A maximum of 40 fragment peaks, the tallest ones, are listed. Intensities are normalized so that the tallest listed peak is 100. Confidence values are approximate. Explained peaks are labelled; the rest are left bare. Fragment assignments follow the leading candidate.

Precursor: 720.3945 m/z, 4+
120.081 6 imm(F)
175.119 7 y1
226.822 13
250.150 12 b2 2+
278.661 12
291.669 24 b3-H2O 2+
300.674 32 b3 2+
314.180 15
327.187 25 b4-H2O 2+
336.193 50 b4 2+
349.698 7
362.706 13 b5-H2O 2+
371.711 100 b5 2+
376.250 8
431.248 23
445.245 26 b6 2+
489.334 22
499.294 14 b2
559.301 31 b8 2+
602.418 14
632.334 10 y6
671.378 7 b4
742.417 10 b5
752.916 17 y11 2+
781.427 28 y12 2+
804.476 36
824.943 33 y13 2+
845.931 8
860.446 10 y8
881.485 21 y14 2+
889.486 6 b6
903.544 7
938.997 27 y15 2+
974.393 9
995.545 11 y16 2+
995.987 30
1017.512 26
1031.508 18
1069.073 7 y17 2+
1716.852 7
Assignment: (tmtpro)-GHTAAFIDLSGPK(tmtpro)DEVSAALDR, near certain, 99%
Precursor mass error: +0.3 ppm; Backbone bonds with an ion: 13 of 21; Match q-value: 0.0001; Measured neutral mass: 2877.549 Da; Order taken from the database: G1-H2, P12-D14, E15-V16, S17-D21

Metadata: Digestion protease: trypsin. These spectra were measured on Orbitrap Fusion Lumos.